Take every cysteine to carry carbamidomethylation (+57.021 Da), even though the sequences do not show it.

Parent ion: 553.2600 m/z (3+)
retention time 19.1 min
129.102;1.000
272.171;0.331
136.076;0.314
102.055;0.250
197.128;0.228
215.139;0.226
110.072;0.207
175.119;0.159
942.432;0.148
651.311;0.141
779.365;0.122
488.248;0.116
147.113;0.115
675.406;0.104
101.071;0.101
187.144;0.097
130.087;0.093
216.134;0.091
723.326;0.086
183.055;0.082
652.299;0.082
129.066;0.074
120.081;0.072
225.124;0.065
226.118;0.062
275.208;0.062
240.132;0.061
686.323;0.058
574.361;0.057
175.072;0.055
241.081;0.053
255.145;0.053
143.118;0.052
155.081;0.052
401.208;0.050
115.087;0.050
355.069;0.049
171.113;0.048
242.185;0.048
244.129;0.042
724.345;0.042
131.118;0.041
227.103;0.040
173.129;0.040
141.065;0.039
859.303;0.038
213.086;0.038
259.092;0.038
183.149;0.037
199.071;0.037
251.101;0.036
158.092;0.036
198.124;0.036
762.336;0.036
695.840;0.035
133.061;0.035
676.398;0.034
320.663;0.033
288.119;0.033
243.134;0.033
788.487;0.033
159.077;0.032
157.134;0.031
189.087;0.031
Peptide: ELEESKYQYSEPR [high]
Molecular formula: C72H108N18O27; Calculated mass: 1656.7631 Da; Precursor mass error: -3.0 ppm; Protein: AMP deaminase 3 (AMPD3, Q01432); Order not fixed by the main ion series: E1-L2, E3-K6, S10-E11
Ion assignments:
| m/z | ion |
|---|---|
| 101.07 | Imm-Q |
| 102.06 | a1 |
| 136.08 | Imm-Y |
| 158.09 | y1-NH3 |
| 175.12 | y1 |
| 215.14 | a2 |
| 225.12 | b2-H2O |
| 243.13 | b2 |
| 255.15 | y2-NH3 |
| 272.17 | y2 |
| 488.25 | y4 |
| 651.31 | y5 |
| 762.34 | y6-NH3 |
| 779.37 | y6 |
| 942.43 | y7 |

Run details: Source organism: Homo sapiens. The sample: material: peripheral blood mononuclear cells; treatment: inflammatory stimulation plus dexamethasone; extract: cytoplasmic proteins. Proteins were proteolysed with trypsin. How were the ions fragmented? By HCD.